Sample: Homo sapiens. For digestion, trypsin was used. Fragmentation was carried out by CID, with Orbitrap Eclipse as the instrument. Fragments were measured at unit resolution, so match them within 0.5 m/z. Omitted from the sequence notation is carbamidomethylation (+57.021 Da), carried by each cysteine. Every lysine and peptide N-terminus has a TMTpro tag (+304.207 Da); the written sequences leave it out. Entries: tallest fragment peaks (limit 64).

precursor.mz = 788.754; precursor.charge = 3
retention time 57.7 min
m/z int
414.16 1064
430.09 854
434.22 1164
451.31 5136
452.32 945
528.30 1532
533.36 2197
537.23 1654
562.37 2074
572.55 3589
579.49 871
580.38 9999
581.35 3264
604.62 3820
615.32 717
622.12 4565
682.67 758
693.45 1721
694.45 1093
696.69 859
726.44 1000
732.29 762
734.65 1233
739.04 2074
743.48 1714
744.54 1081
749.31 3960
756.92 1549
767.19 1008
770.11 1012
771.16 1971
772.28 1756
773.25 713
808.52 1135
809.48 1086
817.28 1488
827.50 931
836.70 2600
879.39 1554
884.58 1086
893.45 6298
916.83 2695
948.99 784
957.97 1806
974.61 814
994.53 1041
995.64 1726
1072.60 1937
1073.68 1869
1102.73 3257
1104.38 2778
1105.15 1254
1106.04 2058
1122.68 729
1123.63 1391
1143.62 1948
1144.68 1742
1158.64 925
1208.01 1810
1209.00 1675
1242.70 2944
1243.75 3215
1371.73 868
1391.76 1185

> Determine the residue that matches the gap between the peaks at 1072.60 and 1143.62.
A gap of 71.02 fits alanine (A), residue mass 71.04.

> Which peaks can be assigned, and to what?
y1 451.31 | y2 580.38 | y3 693.45 | y4 808.52 | y5 879.39 | y6 994.53 | y7 1122.68 | y10 1391.76 | y10^2+ 696.69 | b9 1072.60 | b10 1143.62 | b10^2+ 572.55 | b11 1242.70 | b11^2+ 622.12 | b13^2+ 743.48 | b15^2+ 836.70 | b16^2+ 893.45 | b14-H2O^2+ 770.11 | b15-H2O^2+ 827.50 | a4 615.32 | y1 isotope 452.32 | y2 isotope 581.35 | b10 isotope 1144.68

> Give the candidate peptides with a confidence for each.
SGPPEGGSVAVQDADIEK
Probability correct: 0.99